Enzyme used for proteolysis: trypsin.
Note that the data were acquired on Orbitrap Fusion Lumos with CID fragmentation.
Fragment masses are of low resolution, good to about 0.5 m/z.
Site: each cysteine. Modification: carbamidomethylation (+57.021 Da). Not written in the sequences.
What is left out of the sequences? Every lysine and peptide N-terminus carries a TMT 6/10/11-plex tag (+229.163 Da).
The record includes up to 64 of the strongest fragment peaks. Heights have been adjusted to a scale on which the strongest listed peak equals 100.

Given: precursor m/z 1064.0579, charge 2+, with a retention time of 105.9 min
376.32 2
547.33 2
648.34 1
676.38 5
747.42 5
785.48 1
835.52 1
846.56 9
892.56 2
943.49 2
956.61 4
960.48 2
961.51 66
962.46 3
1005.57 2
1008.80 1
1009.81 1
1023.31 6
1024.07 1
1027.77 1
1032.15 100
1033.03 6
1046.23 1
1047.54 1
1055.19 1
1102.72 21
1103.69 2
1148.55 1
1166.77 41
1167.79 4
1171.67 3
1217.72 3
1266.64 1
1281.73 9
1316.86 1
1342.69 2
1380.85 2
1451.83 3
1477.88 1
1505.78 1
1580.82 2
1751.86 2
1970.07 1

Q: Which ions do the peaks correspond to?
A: 376.32: y1 +K, 785.48: y4 +YM(ox)V, 956.61: y6 +GN, 1166.77: y8 +PL, 1281.73: y9 +D, 1380.85: y10 +V, 1451.83: y11 +A, 1580.82: y12 +E, 547.33: b3 +TSE, 676.38: b4 +E, 747.42: b5 +A, 846.56: b6 +V, 961.51: b7 +D, 1171.67: b9 +PL, 1342.69: b11 +GN, 1505.78: b12 +Y, 1751.86: b14 +M(ox)V, 943.49: b7-H2O, 962.46: b7 iso1, 1167.79: y8 iso1

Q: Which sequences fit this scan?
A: TSEEAVDPLGNYM(ox)VK - 99%